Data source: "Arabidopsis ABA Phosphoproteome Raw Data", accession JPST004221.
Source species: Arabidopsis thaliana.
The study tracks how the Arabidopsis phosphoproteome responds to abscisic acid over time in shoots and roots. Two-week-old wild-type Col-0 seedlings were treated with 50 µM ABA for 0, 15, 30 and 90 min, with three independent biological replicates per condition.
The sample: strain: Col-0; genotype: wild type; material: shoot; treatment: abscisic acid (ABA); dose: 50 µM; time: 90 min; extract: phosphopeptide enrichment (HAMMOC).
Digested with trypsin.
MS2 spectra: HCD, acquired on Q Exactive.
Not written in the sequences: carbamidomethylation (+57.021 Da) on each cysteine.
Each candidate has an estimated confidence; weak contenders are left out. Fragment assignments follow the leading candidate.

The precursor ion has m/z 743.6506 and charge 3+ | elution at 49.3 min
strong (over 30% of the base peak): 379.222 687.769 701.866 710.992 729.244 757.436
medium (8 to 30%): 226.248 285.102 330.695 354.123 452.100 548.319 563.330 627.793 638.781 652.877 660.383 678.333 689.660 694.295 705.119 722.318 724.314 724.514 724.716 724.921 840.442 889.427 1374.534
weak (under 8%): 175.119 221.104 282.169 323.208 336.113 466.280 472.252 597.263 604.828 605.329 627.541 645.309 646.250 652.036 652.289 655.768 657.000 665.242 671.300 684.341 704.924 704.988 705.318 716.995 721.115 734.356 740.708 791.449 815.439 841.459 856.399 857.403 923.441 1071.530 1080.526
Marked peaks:
y1	175.119
b2-CH4SO	221.104
y5++	282.169
b2	285.102
internal-PPK	323.208
y6++	330.695
b3-H3PO4	354.123
y7++	379.222
b3	452.100
y4	466.280
y5	563.330
b11-H3PO4++	597.263
b11++	646.250
y13-H3PO4++	652.877
y6	660.383
b12-H3PO4++	687.769
y13++	701.866
precursor-H3PO4+++	710.992
precursor-CH4SO+++	722.318
b6-H3PO4	729.244
y7	757.436
y16-H3PO4++	840.442
y16++	889.427
y10	1080.526
b12-H3PO4	1374.534
Assignment: HM[Oxidation]S[Phospho]PPT[Phospho]PPKAAT[Phospho]PPPPPPR (confidence 99%)
Modifications: oxidation on M2, phosphorylation on S3, phosphorylation on T6 and phosphorylation on T12; Elemental formula: C90H144N25O33P3S; Theoretical neutral mass: 2227.9292 Da; Bond coverage: 10 of 18; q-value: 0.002; Measured neutral mass: 2227.930 Da